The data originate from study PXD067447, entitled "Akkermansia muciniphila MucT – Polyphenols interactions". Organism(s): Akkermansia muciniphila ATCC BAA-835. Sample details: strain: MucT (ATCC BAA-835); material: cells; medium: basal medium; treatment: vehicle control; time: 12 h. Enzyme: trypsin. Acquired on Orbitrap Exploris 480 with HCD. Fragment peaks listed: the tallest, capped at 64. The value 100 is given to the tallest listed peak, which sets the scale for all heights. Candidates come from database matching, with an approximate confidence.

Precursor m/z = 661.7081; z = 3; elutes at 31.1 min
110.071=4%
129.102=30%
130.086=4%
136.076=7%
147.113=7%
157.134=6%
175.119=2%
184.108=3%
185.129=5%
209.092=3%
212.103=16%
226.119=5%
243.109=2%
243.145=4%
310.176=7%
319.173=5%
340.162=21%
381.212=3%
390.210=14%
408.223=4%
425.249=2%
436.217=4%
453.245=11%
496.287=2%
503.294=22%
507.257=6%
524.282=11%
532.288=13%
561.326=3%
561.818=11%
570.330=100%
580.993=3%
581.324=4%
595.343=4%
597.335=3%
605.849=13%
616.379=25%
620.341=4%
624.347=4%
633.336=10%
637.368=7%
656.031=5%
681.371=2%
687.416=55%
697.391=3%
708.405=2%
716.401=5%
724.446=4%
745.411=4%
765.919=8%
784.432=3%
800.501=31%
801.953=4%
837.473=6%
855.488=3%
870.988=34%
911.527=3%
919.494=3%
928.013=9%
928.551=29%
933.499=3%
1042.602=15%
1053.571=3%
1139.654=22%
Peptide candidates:
#1 KNPLHALRELTDTLAYK | 99%
PTMs: none
Calculated monoisotopic mass: 1982.0949 Da
Mass error: +3.8 ppm
Measured neutral mass: 1982.102 Da
Peaks accounted for:
Imm-H	110.071
y1-H2O+	129.102
y1-NH3+	130.086
Imm-Y	136.076
y1+	147.113
b2-NH3+	226.119
b2+	243.145
y2+	310.176
y3+	381.212
y15+++	580.993
y15+++ isotope	581.324
y5+	595.343
b11++	637.368
prec-NH3+++	656.031
y12++	697.391
b13++	745.411
y13++	765.919
b14++	801.953
b15++	837.473
y15++	870.988
y16-NH3++	919.494
y16++	928.013
Looks chimeric with: IAPNQLAIIASGR, charge 2, m/z 662.39; its peaks: y1+ 175.119, b2+ 185.129, y3+ 319.173, y4+ 390.210, y5+ 503.294, b5+ 524.282, y6+ 616.379, y7+ 687.416, b7+ 708.405, y8+ 800.501, y10+ 1042.602, y11+ 1139.654